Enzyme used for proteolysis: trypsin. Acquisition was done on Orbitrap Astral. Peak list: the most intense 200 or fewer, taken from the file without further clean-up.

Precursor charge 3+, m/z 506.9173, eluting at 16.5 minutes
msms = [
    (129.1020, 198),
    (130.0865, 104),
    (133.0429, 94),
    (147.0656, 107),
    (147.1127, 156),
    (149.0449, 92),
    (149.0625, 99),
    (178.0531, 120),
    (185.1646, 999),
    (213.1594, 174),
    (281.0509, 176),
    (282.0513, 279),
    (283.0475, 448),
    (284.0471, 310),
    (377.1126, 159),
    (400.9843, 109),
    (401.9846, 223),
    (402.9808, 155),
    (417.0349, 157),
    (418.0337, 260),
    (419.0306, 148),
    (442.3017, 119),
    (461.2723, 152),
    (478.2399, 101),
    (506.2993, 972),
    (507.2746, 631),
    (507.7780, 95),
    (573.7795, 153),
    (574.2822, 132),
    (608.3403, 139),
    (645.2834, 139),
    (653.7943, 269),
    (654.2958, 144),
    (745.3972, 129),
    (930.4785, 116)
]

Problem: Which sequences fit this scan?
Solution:
1. VIC(cam)SENAHFSVQK [near certain]

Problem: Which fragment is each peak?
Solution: [(147.1127, "y1"), (461.2723, "y4"), (608.3403, "y5"), (745.3972, "y6"), (930.4785, "y8"), (573.7795, "y10²⁺"), (653.7943, "y11²⁺"), (213.1594, "b2"), (129.1020, "y1-H2O"), (130.0865, "y1-NH3"), (645.2834, "y11-NH3²⁺"), (185.1646, "a2"), (377.1126, "internal C(cam)SE"), (133.0429, "immonium C(cam)"), (574.2822, "y10²⁺ M+1"), (654.2958, "y11²⁺ M+1")]

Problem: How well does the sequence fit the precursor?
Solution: Since the calculated m/z is 506.9172, the error works out to +0.3 ppm.

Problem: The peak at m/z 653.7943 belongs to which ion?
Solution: The peak at m/z 653.7943 is the ion y11²⁺, which here means the last 11 residues (CSENAHFSVQK), charge 2+.

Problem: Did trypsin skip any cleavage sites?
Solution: None.